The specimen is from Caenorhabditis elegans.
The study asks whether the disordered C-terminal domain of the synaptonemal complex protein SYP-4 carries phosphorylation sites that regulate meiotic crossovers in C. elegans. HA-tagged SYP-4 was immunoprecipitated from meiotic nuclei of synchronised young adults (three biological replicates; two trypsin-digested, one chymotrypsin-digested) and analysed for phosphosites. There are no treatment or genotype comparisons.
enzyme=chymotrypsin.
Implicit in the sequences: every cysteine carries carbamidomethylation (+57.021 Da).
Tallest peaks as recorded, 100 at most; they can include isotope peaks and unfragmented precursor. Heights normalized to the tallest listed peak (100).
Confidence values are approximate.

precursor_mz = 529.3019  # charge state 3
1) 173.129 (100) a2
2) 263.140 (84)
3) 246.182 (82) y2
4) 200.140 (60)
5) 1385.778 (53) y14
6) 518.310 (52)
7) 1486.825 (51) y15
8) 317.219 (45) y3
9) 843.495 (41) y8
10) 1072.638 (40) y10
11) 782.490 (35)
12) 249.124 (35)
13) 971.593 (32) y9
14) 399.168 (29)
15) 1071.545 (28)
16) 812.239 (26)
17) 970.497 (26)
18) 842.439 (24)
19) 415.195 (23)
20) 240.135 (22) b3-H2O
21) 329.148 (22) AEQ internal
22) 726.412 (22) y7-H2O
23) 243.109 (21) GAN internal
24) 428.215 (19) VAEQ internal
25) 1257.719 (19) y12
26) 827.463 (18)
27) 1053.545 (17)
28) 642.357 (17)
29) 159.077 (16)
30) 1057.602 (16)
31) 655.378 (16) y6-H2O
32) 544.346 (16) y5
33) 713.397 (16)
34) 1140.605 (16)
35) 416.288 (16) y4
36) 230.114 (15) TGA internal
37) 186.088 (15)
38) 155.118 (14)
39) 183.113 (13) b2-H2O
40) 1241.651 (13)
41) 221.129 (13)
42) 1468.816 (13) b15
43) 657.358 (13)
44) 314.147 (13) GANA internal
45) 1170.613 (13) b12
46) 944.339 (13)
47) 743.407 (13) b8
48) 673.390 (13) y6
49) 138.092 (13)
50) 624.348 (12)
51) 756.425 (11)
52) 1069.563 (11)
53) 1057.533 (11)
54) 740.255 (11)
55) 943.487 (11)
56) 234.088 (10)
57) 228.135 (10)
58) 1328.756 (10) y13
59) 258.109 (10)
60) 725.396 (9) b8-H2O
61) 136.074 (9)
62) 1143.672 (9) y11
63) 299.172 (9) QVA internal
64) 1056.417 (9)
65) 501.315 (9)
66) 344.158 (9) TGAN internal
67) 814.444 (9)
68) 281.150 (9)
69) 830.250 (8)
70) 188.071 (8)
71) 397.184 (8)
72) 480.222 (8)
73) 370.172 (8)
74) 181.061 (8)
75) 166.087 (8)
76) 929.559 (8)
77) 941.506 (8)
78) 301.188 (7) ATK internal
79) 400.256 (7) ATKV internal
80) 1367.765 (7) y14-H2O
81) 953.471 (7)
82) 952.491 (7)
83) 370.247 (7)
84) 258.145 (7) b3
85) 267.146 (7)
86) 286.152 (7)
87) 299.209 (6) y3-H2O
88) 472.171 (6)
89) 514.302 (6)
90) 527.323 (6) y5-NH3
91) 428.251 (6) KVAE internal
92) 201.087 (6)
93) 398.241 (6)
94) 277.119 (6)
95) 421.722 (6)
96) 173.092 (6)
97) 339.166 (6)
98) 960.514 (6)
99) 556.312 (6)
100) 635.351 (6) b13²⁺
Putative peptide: VTGANATKVAEQVAKV (high, 99%)
Modifications: none; Chemical formula: C68H120N20O23; Calculated mass: 1584.8835 Da; Explained intensity: 46%; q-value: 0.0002; Protein match: Probable electron transfer flavoprotein subunit alpha, mitochondrial (F27D4.1, Q93615); Specificity: one end was not made by the enzyme; Order not fixed by the main ion series: V9-A10